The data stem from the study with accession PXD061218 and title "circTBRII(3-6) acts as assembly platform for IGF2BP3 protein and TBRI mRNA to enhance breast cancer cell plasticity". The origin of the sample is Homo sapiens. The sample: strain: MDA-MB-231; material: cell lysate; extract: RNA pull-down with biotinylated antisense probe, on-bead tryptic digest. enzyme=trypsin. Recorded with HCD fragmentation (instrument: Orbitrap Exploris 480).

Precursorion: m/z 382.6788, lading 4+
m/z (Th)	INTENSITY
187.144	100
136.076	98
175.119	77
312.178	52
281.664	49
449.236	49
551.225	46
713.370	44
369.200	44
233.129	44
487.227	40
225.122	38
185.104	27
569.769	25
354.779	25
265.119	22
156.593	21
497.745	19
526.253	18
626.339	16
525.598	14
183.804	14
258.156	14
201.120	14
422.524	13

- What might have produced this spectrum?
  PYESGSGHSSGLGHR
Conf.: very strong
Other contenders: none close

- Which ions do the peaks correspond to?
  136.076 [Imm-Y], 156.593 [y2^2], 175.119 [y1], 185.104 [y3^2], 233.129 [a2], 312.178 [y2], 369.200 [y3], 497.745 [y10^2], 526.253 [y11^2], 569.769 [y12^2], 626.339 [y6], 713.370 [y7]

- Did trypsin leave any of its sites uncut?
  None were missed.

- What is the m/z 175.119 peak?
  The annotation at m/z 175.119 is y1, which stands for the last residue (R), charge 1+.

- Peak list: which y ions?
  y1, y2, y3, y6, y7, y10, y11 and y12.

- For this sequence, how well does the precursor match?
  With a calculated m/z of 382.6788, the error comes to -0.1 ppm.